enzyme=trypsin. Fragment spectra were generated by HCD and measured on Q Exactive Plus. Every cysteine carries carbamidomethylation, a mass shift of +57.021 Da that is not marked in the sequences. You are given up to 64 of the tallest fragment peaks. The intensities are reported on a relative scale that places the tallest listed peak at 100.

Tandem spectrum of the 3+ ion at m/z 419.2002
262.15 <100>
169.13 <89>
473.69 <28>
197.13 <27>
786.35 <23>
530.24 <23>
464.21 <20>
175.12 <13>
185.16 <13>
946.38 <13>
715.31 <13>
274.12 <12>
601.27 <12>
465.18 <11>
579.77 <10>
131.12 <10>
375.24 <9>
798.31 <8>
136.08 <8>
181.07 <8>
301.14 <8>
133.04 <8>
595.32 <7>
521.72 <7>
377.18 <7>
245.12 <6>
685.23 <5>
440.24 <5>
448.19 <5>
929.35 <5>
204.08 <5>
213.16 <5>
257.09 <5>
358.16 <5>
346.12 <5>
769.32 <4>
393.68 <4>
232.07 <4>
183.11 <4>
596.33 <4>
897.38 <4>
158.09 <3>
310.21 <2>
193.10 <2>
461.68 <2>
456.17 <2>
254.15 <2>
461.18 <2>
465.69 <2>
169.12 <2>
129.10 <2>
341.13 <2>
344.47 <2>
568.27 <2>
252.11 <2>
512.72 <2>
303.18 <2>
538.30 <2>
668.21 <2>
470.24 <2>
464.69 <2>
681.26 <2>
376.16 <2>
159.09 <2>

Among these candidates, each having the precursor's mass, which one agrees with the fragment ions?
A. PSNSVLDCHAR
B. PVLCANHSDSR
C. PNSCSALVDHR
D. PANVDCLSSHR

It's B: PVLCANHSDSR. The number of matched b and y ions is 2 for A, 17 for B, 2 for C and 2 for D.

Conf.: 99%
What each peak is: 133.04: imm. C(cam), 158.09: y1-NH3, 169.13: a2, 175.12: y1, 185.16: int. VL-CO, 197.13: b2, 204.08: int. CA-CO, 213.16: int. VL, 232.07: int. CA, 245.12: y2-NH3, 252.11: int. NH, 262.15: y2, 274.12: int. LC, 301.14: y5(2+), 310.21: b3, 346.12: int. CAN, 358.16: y6(2+), 377.18: y3, 393.68: y7(2+), 464.21: y4, 464.69: y8-H2O(2+), 465.18: y8-NH3(2+), 470.24: b4, 473.69: y8(2+), 521.72: y9-NH3(2+), 530.24: y9(2+), 579.77: y10(2+), 601.27: y5, 715.31: y6, 769.32: y7-NH3, 786.35: y7, 929.35: y8-NH3, 946.38: y8